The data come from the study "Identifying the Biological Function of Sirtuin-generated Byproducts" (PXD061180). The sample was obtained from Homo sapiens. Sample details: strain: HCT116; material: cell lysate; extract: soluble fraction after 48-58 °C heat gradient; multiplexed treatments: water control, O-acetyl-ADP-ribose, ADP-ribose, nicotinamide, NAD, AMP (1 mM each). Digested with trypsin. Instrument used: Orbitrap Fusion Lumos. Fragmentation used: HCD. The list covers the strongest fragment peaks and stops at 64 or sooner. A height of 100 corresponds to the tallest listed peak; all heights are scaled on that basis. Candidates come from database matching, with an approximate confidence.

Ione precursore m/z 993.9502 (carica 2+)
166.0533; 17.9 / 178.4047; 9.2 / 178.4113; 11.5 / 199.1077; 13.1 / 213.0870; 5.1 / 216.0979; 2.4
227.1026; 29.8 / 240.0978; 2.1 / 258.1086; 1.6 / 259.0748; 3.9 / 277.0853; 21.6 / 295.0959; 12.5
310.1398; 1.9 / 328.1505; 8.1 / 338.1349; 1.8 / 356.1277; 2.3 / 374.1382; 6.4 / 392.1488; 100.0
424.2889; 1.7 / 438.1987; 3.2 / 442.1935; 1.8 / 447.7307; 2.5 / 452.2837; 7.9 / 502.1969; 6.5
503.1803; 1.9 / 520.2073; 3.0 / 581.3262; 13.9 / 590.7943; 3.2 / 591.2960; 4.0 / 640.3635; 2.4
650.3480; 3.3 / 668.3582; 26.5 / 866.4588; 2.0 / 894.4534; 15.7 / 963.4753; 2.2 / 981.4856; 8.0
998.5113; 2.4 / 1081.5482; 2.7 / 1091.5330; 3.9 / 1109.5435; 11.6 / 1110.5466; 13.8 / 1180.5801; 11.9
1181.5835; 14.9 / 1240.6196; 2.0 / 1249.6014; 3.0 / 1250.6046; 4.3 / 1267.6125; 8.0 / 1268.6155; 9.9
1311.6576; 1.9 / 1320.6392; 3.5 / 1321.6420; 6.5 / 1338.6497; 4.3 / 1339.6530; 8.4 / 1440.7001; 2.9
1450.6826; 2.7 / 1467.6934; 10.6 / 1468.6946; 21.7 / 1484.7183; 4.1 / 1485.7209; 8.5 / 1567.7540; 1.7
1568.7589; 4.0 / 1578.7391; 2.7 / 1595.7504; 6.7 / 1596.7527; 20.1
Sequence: [+304.2071]-FESPESQASAEQPEM[+15.9949]
Certainty: firm, 99%
Mods: a TMTpro tag on the N-terminus and oxidation on M15
Elemental formula: C77[13C]7H128N18[15N]2O33S
Error: +0.5 ppm
Taxon: Homo sapiens
Neutral mass: 1985.886 Da
Order not fixed by the main ion series: P4-E5
Peak labels: 166.0533 [y1], 199.1077 [int PE-CO], 216.0979 [int SQ], 227.1026 [int PE], 240.0978 [int EQ-H2O], 258.1086 [int EQ], 277.0853 [y2-H2O], 295.0959 [y2], 328.1505 [y3-CH4SO], 374.1382 [y3-H2O], 392.1488 [y3], 424.2889 [a1], 442.1935 [int PESQ], 452.2837 [b1], 502.1969 [y4-H2O], 503.1803 [y4-NH3], 520.2073 [y4], 581.3262 [b2], 640.3635 [a3], 650.3480 [b3-H2O], 668.3582 [b3], 866.4588 [a5], 894.4534 [b5], 963.4753 [b6-H2O], 981.4856 [b6], 1081.5482 [a7], 1091.5330 [b7-H2O], 1109.5435 [b7], 1110.5466 [b7 iso1], 1180.5801 [b8], 1181.5835 [b8 iso1], 1249.6014 [b9-H2O], 1250.6046 [b9-H2O iso1], 1267.6125 [b9], 1268.6155 [b9 iso1], 1320.6392 [b10-H2O], 1338.6497 [b10], 1467.6934 [b11], 1567.7540 [a12], 1595.7504 [b12]